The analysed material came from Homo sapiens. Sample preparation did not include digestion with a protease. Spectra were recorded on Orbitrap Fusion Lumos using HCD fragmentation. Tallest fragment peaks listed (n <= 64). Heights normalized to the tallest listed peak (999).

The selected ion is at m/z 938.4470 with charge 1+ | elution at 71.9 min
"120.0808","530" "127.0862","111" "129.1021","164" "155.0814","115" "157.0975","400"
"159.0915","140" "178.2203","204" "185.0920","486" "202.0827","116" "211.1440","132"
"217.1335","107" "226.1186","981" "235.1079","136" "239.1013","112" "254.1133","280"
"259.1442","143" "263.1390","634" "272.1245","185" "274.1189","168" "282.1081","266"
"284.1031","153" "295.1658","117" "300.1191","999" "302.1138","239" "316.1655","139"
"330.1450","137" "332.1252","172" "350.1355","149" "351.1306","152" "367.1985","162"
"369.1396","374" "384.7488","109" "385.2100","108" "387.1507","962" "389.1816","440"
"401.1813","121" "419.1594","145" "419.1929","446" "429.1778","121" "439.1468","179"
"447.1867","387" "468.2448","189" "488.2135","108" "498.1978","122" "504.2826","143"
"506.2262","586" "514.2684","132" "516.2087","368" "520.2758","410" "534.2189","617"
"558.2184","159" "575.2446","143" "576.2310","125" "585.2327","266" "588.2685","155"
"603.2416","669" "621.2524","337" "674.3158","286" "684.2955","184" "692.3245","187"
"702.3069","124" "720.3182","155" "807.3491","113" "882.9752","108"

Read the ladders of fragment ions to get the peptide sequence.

A neutral mass of 937.440 Da follows from the precursor at m/z 938.4470 with charge 1+.

b ladder from the N-terminus, baseline proton = 1.007:
b2 185.0920: +184.0847 = a gap that may be P + S (this step gives no order)
b3 272.1245: +87.0325 = S
b4 387.1507: +115.0262 = D
b5 534.2189: +147.0682 = F
b6 621.2524: +87.0335 = S
b7 720.3182: +99.0658 = V
b8 807.3491: +87.0309 = S
From the last b ion to the whole peptide (MH+, less water): 113.09 = L/I

These singly charged ions give only part of the sequence: <184.0847>SDFSVSL. Leu and Ile weigh the same, so both are written L.

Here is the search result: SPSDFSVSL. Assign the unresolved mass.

184.0847 = SP (calculated 184.085)
Total: 937.439 Da calculated, 937.440 Da from the precursor.

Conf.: 0.99
Fragment matches:
120.0808	immonium F
157.0975	a2+
185.0920	b2+
272.1245	b3+
282.1081	internal PSD-H2O
300.1191	internal PSD
332.1252	internal SDF-H2O
350.1355	internal SDF
369.1396	b4-H2O+
387.1507	b4+
447.1867	internal PSDF
506.2262	a5+
516.2087	b5-H2O+
534.2189	b5+
603.2416	b6-H2O+
621.2524	b6+
692.3245	a7+
702.3069	b7-H2O+
720.3182	b7+
807.3491	b8+